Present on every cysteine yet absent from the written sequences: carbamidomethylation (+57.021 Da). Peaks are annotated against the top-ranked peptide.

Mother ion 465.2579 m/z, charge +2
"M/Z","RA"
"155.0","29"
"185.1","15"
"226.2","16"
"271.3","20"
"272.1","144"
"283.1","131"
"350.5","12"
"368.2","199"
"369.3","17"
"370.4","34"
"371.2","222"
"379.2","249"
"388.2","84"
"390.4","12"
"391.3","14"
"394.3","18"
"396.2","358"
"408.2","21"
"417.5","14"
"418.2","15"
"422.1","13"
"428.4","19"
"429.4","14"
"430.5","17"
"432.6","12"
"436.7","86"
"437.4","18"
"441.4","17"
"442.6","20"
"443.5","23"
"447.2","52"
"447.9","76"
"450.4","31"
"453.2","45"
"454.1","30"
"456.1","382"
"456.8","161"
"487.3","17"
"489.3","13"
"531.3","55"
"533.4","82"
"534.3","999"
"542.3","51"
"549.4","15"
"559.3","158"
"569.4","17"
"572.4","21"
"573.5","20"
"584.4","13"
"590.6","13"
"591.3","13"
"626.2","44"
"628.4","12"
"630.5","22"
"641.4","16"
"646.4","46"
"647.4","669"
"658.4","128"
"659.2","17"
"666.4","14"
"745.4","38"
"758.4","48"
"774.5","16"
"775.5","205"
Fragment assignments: b2 at 155.0, y2 at 272.1, b3 at 283.1, y3 at 371.2, b4-NH3 at 379.2, y6++ at 388.2, b4 at 396.2, y7++ at 436.7, precursor-H2O++ at 456.1, a5 at 531.3, y4 at 534.3, b5-NH3 at 542.3, b5 at 559.3, y5 at 647.4, b6 at 658.4, b6 M+1 at 659.2, b7 at 745.4, y6-NH3 at 758.4, y6 at 775.5
Proposed peptide: GPQIYVSR[Label:13C(6)15N(4)] (99%)
PTMs: a heavy SILAC label on R8 | Chemical formula: C35[13C]6H66N8[15N]4O12 | Monoisotopic mass: 928.5006 Da | Share of listed intensity explained: 75% | Cleavages seen: 7 of 7 | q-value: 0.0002 | Protein: Transcription termination/antitermination protein NusA (nusA, A0A0H3K8E2) | Protein positions: 192-199 | Precursor neutral mass: 928.501 Da | Residues whose order the peaks leave open: none

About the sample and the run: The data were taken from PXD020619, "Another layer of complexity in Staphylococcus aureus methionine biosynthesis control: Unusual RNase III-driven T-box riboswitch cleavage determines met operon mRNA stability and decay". The sample was taken from Staphylococcus aureus subsp. aureus str. Newman. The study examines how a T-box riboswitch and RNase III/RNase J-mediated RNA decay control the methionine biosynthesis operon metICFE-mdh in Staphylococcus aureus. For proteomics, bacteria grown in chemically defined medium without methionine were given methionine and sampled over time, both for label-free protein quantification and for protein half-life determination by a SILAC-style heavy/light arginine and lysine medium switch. Proteolysis was carried out with trypsin. The fragments were produced by CID. MS2 resolution: low (0.5 m/z tolerance).